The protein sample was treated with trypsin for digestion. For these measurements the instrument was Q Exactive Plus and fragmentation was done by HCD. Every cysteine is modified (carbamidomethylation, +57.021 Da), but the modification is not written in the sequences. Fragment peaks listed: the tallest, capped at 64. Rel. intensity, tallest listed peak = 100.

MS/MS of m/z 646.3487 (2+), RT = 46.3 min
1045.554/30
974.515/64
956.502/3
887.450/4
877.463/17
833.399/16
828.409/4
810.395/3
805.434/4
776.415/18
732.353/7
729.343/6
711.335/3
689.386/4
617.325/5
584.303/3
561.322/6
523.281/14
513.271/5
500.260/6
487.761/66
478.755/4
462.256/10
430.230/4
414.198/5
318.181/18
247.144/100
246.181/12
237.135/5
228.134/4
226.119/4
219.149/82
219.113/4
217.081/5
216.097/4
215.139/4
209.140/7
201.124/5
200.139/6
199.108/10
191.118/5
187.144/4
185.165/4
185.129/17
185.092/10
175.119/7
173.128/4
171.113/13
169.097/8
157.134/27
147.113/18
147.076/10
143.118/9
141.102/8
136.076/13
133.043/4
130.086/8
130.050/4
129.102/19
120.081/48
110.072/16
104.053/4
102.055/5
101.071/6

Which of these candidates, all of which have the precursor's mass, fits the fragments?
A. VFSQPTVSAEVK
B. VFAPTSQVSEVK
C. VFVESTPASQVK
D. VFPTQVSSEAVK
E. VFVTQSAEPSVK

VFAPTSQVSEVK, labeled B.

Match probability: 99%
Fragment annotation:
147.113  y1+
246.181  y2+
462.256  y4+
561.322  y5+
689.386  y6+
776.415  y7+
877.463  y8+
974.515  y9+
487.761  y9++
1045.554  y10+
523.281  y10++
247.144  b2+
318.181  b3+
129.102  y1-H2O+
130.086  y1-NH3+
430.230  y8-H2O++
956.502  y9-H2O+
478.755  y9-H2O++
219.149  a2+
141.102  AP-CO internal
169.097  AP internal
171.113  PT-CO internal
191.118  FA-CO internal
199.108  PT internal
200.139  QV-CO internal
216.097  SQ internal
217.081  SE internal
219.113  FA internal
228.134  QV internal
414.198  PTSQ internal
513.271  PTSQV internal
101.071  immonium Q
102.055  immonium E
120.081  immonium F